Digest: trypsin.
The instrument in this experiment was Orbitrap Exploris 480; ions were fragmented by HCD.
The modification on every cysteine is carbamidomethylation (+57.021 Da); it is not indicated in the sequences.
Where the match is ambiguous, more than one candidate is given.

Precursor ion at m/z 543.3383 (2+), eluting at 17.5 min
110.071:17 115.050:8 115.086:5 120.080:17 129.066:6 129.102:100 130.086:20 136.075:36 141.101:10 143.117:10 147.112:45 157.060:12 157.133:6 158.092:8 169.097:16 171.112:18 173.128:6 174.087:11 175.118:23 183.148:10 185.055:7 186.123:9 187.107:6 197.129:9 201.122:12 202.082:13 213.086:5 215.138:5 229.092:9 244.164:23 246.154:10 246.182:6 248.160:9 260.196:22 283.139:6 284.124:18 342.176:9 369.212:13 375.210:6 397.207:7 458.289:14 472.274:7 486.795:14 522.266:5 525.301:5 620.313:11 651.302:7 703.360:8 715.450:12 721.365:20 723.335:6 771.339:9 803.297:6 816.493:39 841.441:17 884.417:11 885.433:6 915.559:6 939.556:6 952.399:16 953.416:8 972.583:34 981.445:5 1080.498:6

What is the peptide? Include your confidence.
#1 LGVTTRPLTK (99%)

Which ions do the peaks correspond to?
y1-H2O at 129.102 | y1-NH3 at 130.086 | a2 at 143.117 | y1 at 147.112 | b2 at 171.112 | y2 at 248.160 | y4 at 458.289 | b5 at 472.274 | y9^2+ at 486.795 | y6 at 715.450 | y7 at 816.493 | y8 at 915.559 | b9 at 939.556 | y9 at 972.583

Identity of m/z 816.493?
The signal at m/z 816.493 corresponds to y7, namely the last 7 residues (TTRPLTK), charge 1+.

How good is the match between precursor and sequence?
Computed m/z 543.3375, giving +1.5 ppm error.

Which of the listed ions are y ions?
y1, y2, y4, y6, y7, y8 and y9.